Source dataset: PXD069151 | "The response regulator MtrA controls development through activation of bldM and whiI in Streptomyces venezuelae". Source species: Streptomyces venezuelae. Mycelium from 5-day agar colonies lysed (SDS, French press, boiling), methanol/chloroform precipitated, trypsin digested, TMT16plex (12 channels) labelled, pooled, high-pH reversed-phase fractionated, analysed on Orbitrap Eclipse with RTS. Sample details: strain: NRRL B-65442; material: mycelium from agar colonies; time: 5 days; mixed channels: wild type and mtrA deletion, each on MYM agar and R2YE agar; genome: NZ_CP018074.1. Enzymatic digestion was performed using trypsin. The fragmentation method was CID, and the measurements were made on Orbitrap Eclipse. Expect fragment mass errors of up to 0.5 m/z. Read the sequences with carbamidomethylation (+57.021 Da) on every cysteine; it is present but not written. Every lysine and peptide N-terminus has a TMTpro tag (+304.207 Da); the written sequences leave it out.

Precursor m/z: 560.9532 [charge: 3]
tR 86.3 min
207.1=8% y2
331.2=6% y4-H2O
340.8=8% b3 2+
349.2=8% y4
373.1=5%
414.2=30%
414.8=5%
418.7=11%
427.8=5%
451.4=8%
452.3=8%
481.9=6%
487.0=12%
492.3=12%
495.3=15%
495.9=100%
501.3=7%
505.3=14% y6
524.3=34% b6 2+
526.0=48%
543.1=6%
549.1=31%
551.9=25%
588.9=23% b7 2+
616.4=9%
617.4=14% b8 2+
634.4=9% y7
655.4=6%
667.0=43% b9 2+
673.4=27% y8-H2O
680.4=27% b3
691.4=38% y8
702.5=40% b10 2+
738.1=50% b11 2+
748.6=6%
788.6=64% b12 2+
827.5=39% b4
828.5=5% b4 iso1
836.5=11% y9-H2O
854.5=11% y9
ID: FVEFYGEGVAATS, probability 99%
Modified residues: only the fixed ones
Chemical formula: C72[13C]7H114N14[15N]2O24
Calculated monoisotopic mass: 1679.8367 Da
Matched intensity: 57%
Cleavages seen: 10 of 12
Source protein: Aconitate hydratase (acnA, A0A5P2AM22)
Species: Streptomyces venezuelae
Observed mass: 1679.838 Da
Peptide ends: one end was not made by the enzyme
Residues whose order the peaks leave open: F1-E3